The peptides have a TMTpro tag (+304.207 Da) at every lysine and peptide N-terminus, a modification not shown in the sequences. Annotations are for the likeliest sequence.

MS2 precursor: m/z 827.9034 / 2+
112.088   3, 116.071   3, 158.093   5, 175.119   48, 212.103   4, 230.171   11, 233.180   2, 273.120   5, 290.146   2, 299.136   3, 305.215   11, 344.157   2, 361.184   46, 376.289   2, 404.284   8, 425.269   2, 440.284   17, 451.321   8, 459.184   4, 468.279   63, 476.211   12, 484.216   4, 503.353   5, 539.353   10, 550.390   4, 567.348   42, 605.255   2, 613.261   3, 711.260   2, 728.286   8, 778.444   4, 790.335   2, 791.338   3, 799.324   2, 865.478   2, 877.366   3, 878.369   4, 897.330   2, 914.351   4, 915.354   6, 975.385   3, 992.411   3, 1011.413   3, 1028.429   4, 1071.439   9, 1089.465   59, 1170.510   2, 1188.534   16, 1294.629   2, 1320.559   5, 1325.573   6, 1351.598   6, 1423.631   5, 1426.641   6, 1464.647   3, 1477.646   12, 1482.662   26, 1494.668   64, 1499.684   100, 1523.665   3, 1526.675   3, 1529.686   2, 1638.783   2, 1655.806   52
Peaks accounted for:
y1 +R	175.119
y2 +D	290.146
y3 +A	361.184
y4 +D	476.211
y5 +E	605.255
y7 +GQ	790.335
y8 +S	877.366
b1 +Y	468.279
b2 +V	567.348
b4 +PN	778.444
b5 +S	865.478
b9	1294.629
y1-NH3	158.093
y2-NH3	273.120
y3-NH3	344.157
y4-NH3	459.184
y10-NH3	1071.439
y11-NH3	1170.510
a1	440.284
a2	539.353
PNS internal	299.136
PNSGQ internal	484.216
PNSGQE internal	613.261
imm. R-NH3	112.088
intact tag	305.215
Best hit: YVPNSGQEDADR
ID confidence: high, 99%
Competing matches: none
Modified residues: only the fixed ones
Elemental formula: C63[13C]7H108N18[15N]2O26
Theoretical neutral mass: 1653.7919 Da
Precursor mass error: +0.2 ppm
Matched intensity: 40%
Protein: Thrombospondin-4 (THBS4, P35443)
Precursor neutral mass: 1653.792 Da

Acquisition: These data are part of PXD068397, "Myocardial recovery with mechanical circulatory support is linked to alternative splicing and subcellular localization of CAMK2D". Source organism: Homo sapiens. Digest: trypsin. Instrument = Q Exactive HF-X. Peaks come from MaxQuant's processed lists, in which most multiply charged fragments are given as 1+.